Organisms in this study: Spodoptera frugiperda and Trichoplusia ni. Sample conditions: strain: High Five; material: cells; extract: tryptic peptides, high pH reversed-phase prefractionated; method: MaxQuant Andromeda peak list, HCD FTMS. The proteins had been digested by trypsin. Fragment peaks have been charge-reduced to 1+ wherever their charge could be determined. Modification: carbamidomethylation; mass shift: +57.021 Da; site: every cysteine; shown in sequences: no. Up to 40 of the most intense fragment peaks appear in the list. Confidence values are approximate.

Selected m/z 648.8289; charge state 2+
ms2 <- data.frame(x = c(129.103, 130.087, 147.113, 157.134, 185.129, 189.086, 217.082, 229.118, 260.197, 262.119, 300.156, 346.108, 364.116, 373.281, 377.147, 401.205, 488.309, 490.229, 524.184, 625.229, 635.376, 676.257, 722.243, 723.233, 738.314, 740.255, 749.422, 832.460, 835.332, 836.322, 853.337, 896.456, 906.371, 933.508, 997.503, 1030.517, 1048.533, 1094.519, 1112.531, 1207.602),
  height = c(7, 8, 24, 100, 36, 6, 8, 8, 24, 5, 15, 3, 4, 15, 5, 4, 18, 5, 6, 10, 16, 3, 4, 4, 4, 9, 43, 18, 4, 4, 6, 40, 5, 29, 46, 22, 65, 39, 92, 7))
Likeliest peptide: ALDTM(ox)NFDILK
Confidence: 99%
Mods: oxidation on M5 | Molecular formula: C57H93N13O19S | Precursor error: +0.1 ppm | Share of listed intensity explained: 91% | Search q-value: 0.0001 | Protein: Polyadenylate-binding protein (LOC113496349, A0A7E5VT50) | Location: 68-78 | Residues the ladder does not order: A1-L2
Peak assignments:
| m/z | ion |
|---|---|
| 129.103 | y1-H2O |
| 130.087 | y1-NH3 |
| 147.113 | y1 |
| 157.134 | a2 |
| 185.129 | b2 |
| 189.086 | internal DT-CO |
| 217.082 | internal DT |
| 229.118 | internal LD |
| 260.197 | y2 |
| 262.119 | internal NF |
| 300.156 | b3 |
| 346.108 | internal DTM(ox)-H2O |
| 364.116 | internal DTM(ox) |
| 373.281 | y3 |
| 377.147 | internal NFD |
| 401.205 | b4 |
| 488.309 | y4 |
| 490.229 | internal NFDI |
| 524.184 | internal M(ox)NFD |
| 635.376 | y5 |
| 749.422 | y6 |
| 832.460 | y7-CH4SO |
| 896.456 | y7 |
| 906.371 | b8-H2O |
| 933.508 | y8-CH4SO |
| 997.503 | y8 |
| 1048.533 | y9-CH4SO |
| 1094.519 | y9-H2O |
| 1112.531 | y9 |
| 1207.602 | y10-H2O |